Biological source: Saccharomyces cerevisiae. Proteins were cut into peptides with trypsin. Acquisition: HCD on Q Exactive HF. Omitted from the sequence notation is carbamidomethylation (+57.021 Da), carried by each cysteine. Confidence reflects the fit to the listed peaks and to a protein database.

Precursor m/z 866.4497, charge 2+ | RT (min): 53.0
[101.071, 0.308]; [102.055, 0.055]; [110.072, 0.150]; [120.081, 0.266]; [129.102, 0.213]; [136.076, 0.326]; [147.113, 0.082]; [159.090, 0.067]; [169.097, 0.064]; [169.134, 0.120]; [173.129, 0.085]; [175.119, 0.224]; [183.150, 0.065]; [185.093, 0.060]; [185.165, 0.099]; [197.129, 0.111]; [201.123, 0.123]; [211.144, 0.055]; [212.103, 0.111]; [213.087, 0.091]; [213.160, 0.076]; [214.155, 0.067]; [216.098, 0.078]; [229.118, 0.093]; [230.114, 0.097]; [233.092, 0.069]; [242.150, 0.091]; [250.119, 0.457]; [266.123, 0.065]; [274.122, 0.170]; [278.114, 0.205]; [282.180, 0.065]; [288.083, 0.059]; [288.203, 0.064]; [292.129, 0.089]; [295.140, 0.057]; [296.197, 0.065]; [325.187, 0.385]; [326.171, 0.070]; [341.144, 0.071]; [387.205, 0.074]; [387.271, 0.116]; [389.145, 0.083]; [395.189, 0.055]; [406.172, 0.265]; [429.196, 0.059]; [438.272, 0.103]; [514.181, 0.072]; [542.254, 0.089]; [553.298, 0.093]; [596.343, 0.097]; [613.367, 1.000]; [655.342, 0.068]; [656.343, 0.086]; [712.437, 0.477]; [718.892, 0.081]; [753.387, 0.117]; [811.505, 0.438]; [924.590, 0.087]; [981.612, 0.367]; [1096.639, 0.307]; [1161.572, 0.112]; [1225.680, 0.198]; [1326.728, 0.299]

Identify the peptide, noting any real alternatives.
NYQTEDGLVVPEVLR (confidence 0.99)

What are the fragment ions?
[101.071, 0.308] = imm. Q; [102.055, 0.055] = imm. E; [110.072, 0.150] = none; [120.081, 0.266] = none; [129.102, 0.213] = none; [136.076, 0.326] = imm. Y; [147.113, 0.082] = none; [159.090, 0.067] = none; [169.097, 0.064] = none; [169.134, 0.120] = internal-VP-CO; [173.129, 0.085] = none; [175.119, 0.224] = y1; [183.150, 0.065] = none; [185.093, 0.060] = none; [185.165, 0.099] = internal-LV-CO; [197.129, 0.111] = internal-VP; [201.123, 0.123] = internal-EV-CO; [211.144, 0.055] = none; [212.103, 0.111] = internal-QT-H2O; [213.087, 0.091] = none; [213.160, 0.076] = internal-LV; [214.155, 0.067] = none; [216.098, 0.078] = none; [229.118, 0.093] = internal-EV; [230.114, 0.097] = internal-QT; [233.092, 0.069] = none; [242.150, 0.091] = none; [250.119, 0.457] = a2; [266.123, 0.065] = none; [274.122, 0.170] = none; [278.114, 0.205] = b2; [282.180, 0.065] = none; [288.083, 0.059] = none; [288.203, 0.064] = y2; [292.129, 0.089] = internal-YQ; [295.140, 0.057] = none; [296.197, 0.065] = internal-VVP; [325.187, 0.385] = none; [326.171, 0.070] = internal-VPE; [341.144, 0.071] = none; [387.205, 0.074] = none; [387.271, 0.116] = y3; [389.145, 0.083] = b3-NH3; [395.189, 0.055] = none; [406.172, 0.265] = b3; [429.196, 0.059] = none; [438.272, 0.103] = none; [514.181, 0.072] = none; [542.254, 0.089] = none; [553.298, 0.093] = none; [596.343, 0.097] = y5-NH3; [613.367, 1.000] = y5; [655.342, 0.068] = none; [656.343, 0.086] = none; [712.437, 0.477] = y6; [718.892, 0.081] = y13-H2O++; [753.387, 0.117] = none; [811.505, 0.438] = y7; [924.590, 0.087] = y8; [981.612, 0.367] = y9; [1096.639, 0.307] = y10; [1161.572, 0.112] = none; [1225.680, 0.198] = y11; [1326.728, 0.299] = y12

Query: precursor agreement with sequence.
Error +0.5 ppm vs. calculated m/z 866.4492.